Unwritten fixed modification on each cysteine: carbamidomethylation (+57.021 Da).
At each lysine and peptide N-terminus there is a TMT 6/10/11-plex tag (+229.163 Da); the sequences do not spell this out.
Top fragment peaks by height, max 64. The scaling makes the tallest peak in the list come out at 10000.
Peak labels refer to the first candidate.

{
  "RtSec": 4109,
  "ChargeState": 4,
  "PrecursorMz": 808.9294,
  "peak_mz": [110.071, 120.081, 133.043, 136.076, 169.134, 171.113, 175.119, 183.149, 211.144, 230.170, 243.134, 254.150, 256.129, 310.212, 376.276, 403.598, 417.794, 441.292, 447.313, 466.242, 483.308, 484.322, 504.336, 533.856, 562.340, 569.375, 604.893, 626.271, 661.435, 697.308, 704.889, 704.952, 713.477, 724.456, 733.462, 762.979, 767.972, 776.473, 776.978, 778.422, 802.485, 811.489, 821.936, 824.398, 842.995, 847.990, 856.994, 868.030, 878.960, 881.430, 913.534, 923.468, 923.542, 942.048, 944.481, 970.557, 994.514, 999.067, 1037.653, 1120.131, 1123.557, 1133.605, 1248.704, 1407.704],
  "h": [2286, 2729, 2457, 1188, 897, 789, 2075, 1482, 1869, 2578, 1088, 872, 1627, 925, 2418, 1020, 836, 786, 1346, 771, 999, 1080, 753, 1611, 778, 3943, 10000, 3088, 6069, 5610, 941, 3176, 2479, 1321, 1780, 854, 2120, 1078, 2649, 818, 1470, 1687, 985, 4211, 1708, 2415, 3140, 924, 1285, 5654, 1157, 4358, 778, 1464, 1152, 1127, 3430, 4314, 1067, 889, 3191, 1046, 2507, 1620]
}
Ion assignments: y1 at 376.276, y3^2+ at 417.794, y8^2+ at 704.889, y9^2+ at 778.422, y10^2+ at 821.936, y11^2+ at 878.960, y12^2+ at 944.481, b5 at 824.398, b6 at 923.468, b8 at 1133.605, F immonium at 120.081, Y immonium at 136.076, tag ion at 230.170
Assignment: TYNTDVPLVLMNSFNTDEDTKK
Match probability: 0.90
Other contenders: none found
Chemical formula: C134[13C]12H233N30[15N]3O46S
Calculated monoisotopic mass: 3231.6942 Da
Mass error: -1.8 ppm
Explained intensity: 18%
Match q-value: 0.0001
Order not shown by the fragments: T1-D5, P7-L8, V9-L10, N15-D19, T20-K21

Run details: The sample comes from Mus musculus. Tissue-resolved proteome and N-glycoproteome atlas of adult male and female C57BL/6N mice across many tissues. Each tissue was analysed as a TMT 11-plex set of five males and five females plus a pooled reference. Sample conditions: strain: C57BL/6N; sex: male and female mixed in TMT set. Enzyme used for proteolysis: trypsin. MS instrument: Orbitrap Exploris 240 | fragmentation: HCD.